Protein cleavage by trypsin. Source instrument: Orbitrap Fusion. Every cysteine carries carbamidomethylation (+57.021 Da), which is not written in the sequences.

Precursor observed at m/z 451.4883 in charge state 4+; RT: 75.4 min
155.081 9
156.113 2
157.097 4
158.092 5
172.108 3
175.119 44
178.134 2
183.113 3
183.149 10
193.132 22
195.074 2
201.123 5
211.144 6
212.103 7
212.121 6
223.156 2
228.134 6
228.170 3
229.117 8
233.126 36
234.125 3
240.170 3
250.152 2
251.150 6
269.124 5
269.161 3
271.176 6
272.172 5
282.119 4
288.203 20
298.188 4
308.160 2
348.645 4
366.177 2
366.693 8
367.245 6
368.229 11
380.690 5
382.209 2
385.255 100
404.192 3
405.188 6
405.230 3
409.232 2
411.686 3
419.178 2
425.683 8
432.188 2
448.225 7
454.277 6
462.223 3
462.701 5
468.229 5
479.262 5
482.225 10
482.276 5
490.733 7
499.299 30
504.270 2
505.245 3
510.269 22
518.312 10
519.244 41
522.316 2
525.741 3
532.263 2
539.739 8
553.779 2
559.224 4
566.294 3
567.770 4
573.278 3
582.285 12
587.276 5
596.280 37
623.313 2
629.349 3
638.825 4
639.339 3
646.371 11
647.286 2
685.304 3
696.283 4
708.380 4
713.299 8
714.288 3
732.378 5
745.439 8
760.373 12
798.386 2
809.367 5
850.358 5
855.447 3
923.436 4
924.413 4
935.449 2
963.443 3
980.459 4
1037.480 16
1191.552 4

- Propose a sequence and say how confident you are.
  #1 IDLHSGHYGGPGLNPLR 99%

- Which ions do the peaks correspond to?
  internal GP at 155.081 | y1-NH3 at 158.092 | y1 at 175.119 | internal PL-CO at 183.149 | y3++ at 193.132 | a2 at 201.123 | internal PL at 211.144 | internal NP at 212.103 | internal LH-CO at 223.156 | internal LN at 228.134 | b2 at 229.117 | y4++ at 250.152 | internal LH at 251.150 | internal GGPG at 269.124 | y2-NH3 at 271.176 | internal HSG at 282.119 | y2 at 288.203 | internal DLH at 366.177 | y3-H2O at 367.245 | y3-NH3 at 368.229 | b7++ at 380.690 | internal PGLN at 382.209 | y3 at 385.255 | internal HSGH at 419.178 | b8++ at 462.223 | b4 at 479.262 | y4-NH3 at 482.276 | b9++ at 490.733 | y4 at 499.299 | b10++ at 519.244 | b5 at 566.294 | b11++ at 567.770 | b12-H2O++ at 587.276 | b12++ at 596.280 | b6 at 623.313 | a7 at 732.378 | b7 at 760.373 | b8 at 923.436 | b9 at 980.459 | b10 at 1037.480 | b12 at 1191.552
Likely co-fragmented peptide: KVLGVFGELHPR (3+), giving b2 at 228.170 | y2 at 272.172 | y3 at 409.232 | y4 at 522.316 | y6 at 708.380 | y7 at 855.447